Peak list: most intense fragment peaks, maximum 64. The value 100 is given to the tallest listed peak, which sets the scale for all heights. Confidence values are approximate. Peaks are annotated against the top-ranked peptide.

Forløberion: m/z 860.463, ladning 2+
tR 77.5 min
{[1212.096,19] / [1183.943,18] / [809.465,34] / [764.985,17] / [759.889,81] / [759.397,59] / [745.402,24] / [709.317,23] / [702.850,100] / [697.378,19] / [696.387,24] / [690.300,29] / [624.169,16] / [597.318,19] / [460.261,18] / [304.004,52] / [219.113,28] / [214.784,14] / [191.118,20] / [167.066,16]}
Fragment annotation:
ion	m/z
b2	219.11
b4	460.26
b5	597.32
b6	696.39
b7	809.47
b12 2+	702.85
b13 2+	759.40
a2	191.12
Putative peptide: AFLQHVISQHQDLLA - 0.99
PTMs: none | Elemental formula: C78H122N22O22 | Theoretical neutral mass: 1718.9104 Da | Backbone bonds with an ion: 7 of 14 | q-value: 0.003 | Observed mass: 1718.911 Da | Cleavage: one end was not made by the enzyme

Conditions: The sample was prepared from Danio rerio. Outer segments isolated from dissected retinae, sucrose gradient enrichment, iST kit digestion (trypsin), iRT spike-in; nanoLC C18 (M-Class) on Q Exactive HF-X, DDA top20 HCD, label-free quantification. Digestion was done with trypsin. Fragmentation = HCD.